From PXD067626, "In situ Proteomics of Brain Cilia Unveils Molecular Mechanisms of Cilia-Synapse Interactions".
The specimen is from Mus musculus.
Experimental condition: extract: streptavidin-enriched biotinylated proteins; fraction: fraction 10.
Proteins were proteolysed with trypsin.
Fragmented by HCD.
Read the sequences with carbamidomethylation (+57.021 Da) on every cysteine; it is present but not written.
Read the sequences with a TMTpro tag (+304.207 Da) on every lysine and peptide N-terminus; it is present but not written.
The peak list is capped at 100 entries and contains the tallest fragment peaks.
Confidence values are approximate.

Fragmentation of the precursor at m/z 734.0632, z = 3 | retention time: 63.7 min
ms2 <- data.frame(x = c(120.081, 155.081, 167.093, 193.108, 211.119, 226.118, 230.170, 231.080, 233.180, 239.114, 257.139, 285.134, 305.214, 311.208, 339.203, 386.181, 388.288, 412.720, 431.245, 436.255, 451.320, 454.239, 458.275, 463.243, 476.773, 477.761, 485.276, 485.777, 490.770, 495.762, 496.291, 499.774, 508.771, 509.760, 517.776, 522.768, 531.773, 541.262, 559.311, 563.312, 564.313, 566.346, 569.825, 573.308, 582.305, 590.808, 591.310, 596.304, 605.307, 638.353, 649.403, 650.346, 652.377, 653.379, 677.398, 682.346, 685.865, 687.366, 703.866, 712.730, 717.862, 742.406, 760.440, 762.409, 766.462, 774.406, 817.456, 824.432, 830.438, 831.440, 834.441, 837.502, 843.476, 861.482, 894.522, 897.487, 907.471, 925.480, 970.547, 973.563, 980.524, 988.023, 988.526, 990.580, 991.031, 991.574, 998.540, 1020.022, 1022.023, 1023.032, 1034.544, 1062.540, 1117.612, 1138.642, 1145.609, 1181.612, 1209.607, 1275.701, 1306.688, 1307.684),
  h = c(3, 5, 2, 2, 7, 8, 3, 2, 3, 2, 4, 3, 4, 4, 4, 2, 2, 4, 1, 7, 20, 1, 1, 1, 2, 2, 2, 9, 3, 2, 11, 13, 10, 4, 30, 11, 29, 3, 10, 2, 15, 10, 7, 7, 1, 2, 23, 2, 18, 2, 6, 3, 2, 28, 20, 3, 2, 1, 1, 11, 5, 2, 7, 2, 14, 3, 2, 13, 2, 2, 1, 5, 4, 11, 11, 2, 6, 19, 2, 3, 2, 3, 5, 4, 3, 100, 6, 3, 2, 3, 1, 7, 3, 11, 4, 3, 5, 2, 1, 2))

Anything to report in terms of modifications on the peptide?
Affirmative: oxidation on M4.

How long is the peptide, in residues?
Residue count: 14.

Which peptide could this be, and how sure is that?
1) MQIM[+15.9949]THFPGAISDK | 0.99

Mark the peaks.
y7+ (991.574), b6++ (531.773), y3+ (653.379), y1+ (451.320), b3+ (677.398), b5+ (925.480), b7++ (605.307), b2+ (564.313), y4+ (766.462), b4+ (824.432), b5-CH4SO+ (861.482), y6+ (894.522), y7++ (496.291), b6-H2O++ (522.768), y8+ (1138.642), precursor-CH4SO+++ (712.730), y2+ (566.346), int. PGA (226.118), y8++ (569.825), b4-CH4SO+ (760.440), int. TH-CO (211.119), b1+ (436.255), b6+ (1062.540), b5-H2O+ (907.471), b6-CH4SO+ (998.540), a3+ (649.403), b10++ (717.862), y5+ (837.502), b7+ (1209.607), int. PG (155.081), b7-CH4SO+ (1145.609), int. HF-CO (257.139), int. PGAI (339.203), cleaved tag (305.214), b9++ (682.346), y7-H2O+ (973.563), a7+ (1181.612), b11++ (774.406), imm(F) (120.081), int. PGAISD (541.262), int. HF (285.134), b7-H2O++ (596.304), int. THF (386.181), y9++ (638.353), int. TH (239.114), a5+ (897.487), y9+ (1275.701), a6+ (1034.544)

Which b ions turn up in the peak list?
b1, b2, b3, b4, b5, b6, b7, b9, b10 and b11.

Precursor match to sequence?
Calculation gives m/z 734.0632, hence an error of 0.0 ppm.